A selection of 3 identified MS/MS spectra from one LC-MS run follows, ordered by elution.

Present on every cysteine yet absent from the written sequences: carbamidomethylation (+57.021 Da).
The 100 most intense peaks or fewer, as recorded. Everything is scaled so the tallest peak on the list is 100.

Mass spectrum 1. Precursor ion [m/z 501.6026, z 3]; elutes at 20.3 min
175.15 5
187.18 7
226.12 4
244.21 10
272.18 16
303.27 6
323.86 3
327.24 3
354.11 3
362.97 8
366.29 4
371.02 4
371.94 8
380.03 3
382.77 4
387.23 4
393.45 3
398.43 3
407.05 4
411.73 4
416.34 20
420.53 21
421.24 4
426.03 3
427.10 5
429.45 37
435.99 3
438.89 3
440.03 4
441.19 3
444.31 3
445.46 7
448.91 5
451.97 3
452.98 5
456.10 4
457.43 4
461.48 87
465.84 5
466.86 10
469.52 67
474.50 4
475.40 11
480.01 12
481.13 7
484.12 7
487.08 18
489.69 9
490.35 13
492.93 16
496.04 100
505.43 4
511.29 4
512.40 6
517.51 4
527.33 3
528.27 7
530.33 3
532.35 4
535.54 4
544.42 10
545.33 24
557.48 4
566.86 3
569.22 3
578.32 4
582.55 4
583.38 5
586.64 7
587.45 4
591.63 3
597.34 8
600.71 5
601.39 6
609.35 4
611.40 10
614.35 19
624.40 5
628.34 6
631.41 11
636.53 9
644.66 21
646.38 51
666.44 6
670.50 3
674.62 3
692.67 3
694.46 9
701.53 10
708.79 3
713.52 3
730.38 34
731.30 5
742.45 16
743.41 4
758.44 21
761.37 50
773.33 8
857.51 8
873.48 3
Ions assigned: 175.15 (y1 +R), 303.27 (y2 +Q), 416.34 (y3 +I), 545.33 (y4 +E), 646.38 (y5 +T), 761.37 (y6 +D), 644.66 (y10(2+)), 701.53 (y11(2+) +L), 614.35 (b5), 742.45 (b6 +K), 371.94 (b6(2+)), 857.51 (b7 +D), 429.45 (b7(2+)), 480.01 (b8(2+) +T), 544.42 (b9(2+) +E), 527.33 (y4-18), 628.34 (y5-18), 187.18 (a2)
Best match: TLRENKDTEIQR (confidence 99%)
Monoisotopic mass: 1501.7849 Da; Explained intensity: 30%; Backbone bonds with an ion: 9 of 11

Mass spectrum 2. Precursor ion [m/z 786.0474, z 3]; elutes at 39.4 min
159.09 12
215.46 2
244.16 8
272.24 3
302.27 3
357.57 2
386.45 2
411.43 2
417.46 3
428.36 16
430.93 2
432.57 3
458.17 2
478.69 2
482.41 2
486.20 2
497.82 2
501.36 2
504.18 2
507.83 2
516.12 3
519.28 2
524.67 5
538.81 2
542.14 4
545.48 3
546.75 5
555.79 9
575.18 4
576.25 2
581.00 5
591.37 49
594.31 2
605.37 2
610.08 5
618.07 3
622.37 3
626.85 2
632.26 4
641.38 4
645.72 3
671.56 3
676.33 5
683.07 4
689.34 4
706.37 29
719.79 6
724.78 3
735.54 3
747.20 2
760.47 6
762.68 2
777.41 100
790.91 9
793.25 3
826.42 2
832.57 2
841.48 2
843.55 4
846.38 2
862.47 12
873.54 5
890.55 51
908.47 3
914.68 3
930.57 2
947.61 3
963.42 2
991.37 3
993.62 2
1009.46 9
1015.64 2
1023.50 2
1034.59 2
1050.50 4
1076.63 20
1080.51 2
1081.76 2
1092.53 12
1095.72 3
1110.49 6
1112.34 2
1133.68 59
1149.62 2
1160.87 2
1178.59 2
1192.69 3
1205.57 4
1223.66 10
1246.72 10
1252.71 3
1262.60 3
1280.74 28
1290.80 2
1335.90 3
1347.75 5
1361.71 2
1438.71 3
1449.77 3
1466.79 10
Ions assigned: 428.36 (y4), 591.37 (y5 +Y), 706.37 (y6 +D), 777.41 (y7 +A), 890.55 (y8 +I), 1076.63 (y9 +W), 1133.68 (y10 +G), 1246.72 (y11 +L), 1347.75 (y12 +T), 676.33 (b6), 862.47 (b8 +DA), 1009.46 (b9 +F), 1110.49 (b10 +T), 555.79 (b10(2+)), 1223.66 (b11 +L), 1280.74 (b12 +G), 1466.79 (b13 +W), 689.34 (y6-17), 760.47 (y7-17), 873.54 (y8-17), 1092.53 (b10-18), 1205.57 (b11-18), 1262.60 (b12-18), 159.09 (imm. W)
Best match: TEKGEMDAFTLGWIADYPGVR (confidence 99%)
Monoisotopic mass: 2355.1205 Da; Explained intensity: 69%; Backbone bonds with an ion: 11 of 20

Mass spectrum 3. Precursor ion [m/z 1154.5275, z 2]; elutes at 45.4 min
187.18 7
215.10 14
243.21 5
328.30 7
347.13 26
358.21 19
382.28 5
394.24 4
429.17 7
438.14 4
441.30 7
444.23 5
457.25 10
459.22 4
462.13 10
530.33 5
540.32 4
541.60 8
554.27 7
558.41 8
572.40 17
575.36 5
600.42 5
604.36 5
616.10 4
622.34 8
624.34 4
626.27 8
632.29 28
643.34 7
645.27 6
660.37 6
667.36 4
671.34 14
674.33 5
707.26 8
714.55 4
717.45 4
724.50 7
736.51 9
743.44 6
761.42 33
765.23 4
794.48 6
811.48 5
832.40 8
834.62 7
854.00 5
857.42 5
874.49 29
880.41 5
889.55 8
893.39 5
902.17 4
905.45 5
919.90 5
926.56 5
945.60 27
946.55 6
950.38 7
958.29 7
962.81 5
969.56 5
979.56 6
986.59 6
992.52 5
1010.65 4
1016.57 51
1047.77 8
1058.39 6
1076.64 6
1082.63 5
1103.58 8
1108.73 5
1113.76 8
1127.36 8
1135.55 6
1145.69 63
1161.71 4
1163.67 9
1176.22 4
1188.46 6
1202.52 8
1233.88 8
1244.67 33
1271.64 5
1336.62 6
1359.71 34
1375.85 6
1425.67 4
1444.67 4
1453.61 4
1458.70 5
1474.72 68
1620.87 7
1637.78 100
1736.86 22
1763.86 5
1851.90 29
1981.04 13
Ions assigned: 347.13 (y3 +GDR), 462.13 (y4 +D), 575.36 (y5 +L), 632.29 (y6 +G), 761.42 (y7 +E), 874.49 (y8 +I), 945.60 (y9 +A), 1016.57 (y10 +A), 1244.67 (y12 +VE), 1359.71 (y13 +D), 1474.72 (y14 +D), 1637.78 (y15 +Y), 1736.86 (y16 +V), 1851.90 (y17 +D), 926.56 (y17(2+)), 1981.04 (y18 +E), 1047.77 (y19(2+) +L), 215.10 (b2 +DV), 328.30 (b3 +L), 457.25 (b4 +E), 572.40 (b5 +D), 671.34 (b6 +V), 1163.67 (b10), 444.23 (y4-18), 558.41 (y5-17), 743.44 (y7-18), 857.42 (y8-17), 554.27 (b5-18), 187.18 (a2), 643.34 (a6), 1135.55 (a10), 946.55 (y9 13C)
Best match: DVLEDVYDDVEAAIEGLDGDR (confidence 99%)
Monoisotopic mass: 2307.0390 Da; Explained intensity: 59%; Backbone bonds with an ion: 17 of 20

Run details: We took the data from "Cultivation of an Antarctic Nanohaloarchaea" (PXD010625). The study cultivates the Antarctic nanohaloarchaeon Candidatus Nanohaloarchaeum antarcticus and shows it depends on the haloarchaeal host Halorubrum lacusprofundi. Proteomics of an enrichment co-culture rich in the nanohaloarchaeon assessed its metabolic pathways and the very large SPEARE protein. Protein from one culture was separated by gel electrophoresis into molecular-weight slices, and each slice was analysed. Experimental condition: run type: fraction series; organism: Candidatus Nanohaloarchaeum antarcticus with Halorubrum lacusprofundi (enrichment co-culture); material: cells (whole cell protein extract); extract: SDS-PAGE gel slice, in-gel trypsin digest; fraction: gel slice 52-95 kDa. The proteins had been digested by trypsin. Tandem mass spectra were obtained on Orbitrap Fusion Lumos. Fragment masses are of low resolution, good to about 0.5 m/z.